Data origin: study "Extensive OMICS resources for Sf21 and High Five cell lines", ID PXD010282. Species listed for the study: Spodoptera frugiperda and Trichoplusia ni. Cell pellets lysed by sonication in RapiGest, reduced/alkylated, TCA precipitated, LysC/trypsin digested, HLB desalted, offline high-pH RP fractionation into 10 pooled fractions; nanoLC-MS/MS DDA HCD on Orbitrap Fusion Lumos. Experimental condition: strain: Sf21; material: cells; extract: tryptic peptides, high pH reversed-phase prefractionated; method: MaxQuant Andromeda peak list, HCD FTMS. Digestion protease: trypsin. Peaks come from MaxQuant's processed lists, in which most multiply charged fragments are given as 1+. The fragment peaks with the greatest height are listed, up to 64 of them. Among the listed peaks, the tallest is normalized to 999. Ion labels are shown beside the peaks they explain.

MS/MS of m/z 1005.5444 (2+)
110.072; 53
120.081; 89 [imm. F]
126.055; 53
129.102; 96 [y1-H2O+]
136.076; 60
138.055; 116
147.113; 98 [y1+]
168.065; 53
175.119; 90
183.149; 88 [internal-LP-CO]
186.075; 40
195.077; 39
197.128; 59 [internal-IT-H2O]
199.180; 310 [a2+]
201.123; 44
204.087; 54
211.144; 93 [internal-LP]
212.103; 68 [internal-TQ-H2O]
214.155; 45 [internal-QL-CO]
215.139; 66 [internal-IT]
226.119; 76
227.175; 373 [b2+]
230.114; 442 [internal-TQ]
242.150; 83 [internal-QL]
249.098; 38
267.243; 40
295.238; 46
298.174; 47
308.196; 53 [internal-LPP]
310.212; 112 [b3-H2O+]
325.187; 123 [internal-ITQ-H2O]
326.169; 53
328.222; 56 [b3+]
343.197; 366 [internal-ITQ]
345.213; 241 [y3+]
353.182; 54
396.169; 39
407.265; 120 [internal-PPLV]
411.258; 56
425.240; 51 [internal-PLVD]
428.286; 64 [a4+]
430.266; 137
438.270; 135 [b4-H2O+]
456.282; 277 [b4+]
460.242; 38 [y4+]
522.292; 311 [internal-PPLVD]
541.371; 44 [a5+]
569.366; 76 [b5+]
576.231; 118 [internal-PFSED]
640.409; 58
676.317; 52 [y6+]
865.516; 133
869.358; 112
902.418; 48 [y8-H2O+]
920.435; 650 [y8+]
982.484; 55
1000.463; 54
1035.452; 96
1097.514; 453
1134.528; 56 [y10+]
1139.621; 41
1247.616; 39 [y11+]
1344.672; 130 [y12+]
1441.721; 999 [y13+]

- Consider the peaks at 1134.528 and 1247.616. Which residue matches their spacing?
  Spacing 113.088 -> leucine or isoleucine (L/I), residue mass 113.084.

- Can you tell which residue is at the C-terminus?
  K (lysine).

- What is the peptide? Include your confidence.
  IITQLPPLVDPFSEDPTK
Confidence in the match: confident, 99%

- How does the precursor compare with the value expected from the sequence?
  The calculated value is m/z 1005.5433, and the resulting error is +1.1 ppm.

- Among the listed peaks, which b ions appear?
  b2, b3, b4 and b5.

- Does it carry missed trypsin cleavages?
  Zero missed sites.

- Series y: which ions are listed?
  y1, y3, y4, y6, y8, y10, y11, y12 and y13.